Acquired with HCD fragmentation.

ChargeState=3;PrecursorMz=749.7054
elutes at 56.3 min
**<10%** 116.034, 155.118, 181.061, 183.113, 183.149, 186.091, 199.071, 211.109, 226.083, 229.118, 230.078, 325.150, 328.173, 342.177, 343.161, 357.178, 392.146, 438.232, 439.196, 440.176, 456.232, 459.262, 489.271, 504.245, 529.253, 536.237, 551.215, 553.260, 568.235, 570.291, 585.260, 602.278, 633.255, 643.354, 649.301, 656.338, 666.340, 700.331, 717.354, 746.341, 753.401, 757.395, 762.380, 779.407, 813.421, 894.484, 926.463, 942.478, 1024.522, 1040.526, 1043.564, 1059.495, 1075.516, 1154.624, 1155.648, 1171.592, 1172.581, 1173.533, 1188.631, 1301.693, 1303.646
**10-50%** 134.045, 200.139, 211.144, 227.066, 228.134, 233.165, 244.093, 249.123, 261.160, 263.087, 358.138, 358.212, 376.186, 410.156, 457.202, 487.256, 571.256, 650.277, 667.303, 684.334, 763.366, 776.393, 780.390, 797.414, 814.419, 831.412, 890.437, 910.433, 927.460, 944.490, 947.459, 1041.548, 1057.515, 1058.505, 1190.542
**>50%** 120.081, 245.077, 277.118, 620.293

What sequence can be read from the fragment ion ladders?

With m/z 749.7054 and charge 3+, the precursor has a neutral mass of 2246.094 Da.

y series, C-terminal end first, starting from the mass of water plus a proton (19.018):
y1 134.045: +115.027 = D
y2 263.087: +129.042 = E
y3 410.156: +147.069 = F
y5 620.293: +210.137 = a gap that fits L/I + P (order open)
y6 776.393: +156.100 = R
y7 890.437: +114.044 = N
y8 947.459: +57.022 = G
y9 1075.516: +128.057 = Q
y10 1190.542: +115.026 = D
Delta mass, final y ion to intact peptide (MH+): 1056.56 = residues not identified by this step

With a proton (1.007) as the starting point, the b ladder from the N-terminus reads:
b2 228.134: +227.127 = a gap that fits A + R, or L/I + N, or Q + V (order open)
b3 342.177: +114.043 = N
b4 457.202: +115.025 = D
b5 585.260: +128.058 = Q
b6 684.334: +99.074 = V
b7 797.414: +113.080 = L/I
b8 944.490: +147.076 = F

Joining the ladders at b 944.490 and y 1190.542: 113.08 = L/I

Partial sequence: (227.127 Da)NDQVLFLDQGNR(210.137 Da)FED. I and L are not distinguished.

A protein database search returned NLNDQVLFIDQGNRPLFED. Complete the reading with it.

NL accounts for the 227.127 gap (calc. 227.127).
PL accounts for the 210.137 gap (calc. 210.137).
The peptide's calculated mass is 2246.097 Da.

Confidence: almost certain, 99%
Identified fragments: [(134.045, "y1"), (263.087, "y2"), (410.156, "y3"), (620.293, "y5"), (776.393, "y6"), (890.437, "y7"), (947.459, "y8"), (1075.516, "y9"), (1190.542, "y10"), (228.134, "b2"), (342.177, "b3"), (457.202, "b4"), (585.260, "b5"), (684.334, "b6"), (797.414, "b7"), (944.490, "b8"), (814.419, "b14++"), (116.034, "y1-H2O"), (245.077, "y2-H2O"), (392.146, "y3-H2O"), (602.278, "y5-H2O"), (1057.515, "y9-H2O"), (529.253, "y9-H2O++"), (211.109, "b2-NH3"), (325.150, "b3-NH3"), (439.196, "b4-H2O"), (440.176, "b4-NH3"), (568.235, "b5-NH3"), (667.303, "b6-NH3"), (779.407, "b7-H2O"), (780.390, "b7-NH3"), (927.460, "b8-NH3"), (200.139, "a2"), (656.338, "a6"), (183.149, "int PL-CO"), (211.144, "int PL"), (229.118, "int ID"), (230.078, "int ND"), (233.165, "int LF-CO"), (244.093, "int DQ"), (249.123, "int FE-CO"), (261.160, "int LF"), (277.118, "int FE"), (328.173, "int GNR"), (343.161, "int LND"), (357.178, "int IDQ"), (358.138, "int NDQ"), (358.212, "int PLF"), (376.186, "int FID"), (456.232, "int QGNR"), (487.256, "int PLFE"), (489.271, "int LFID"), (504.245, "int FIDQ"), (120.081, "F immonium")]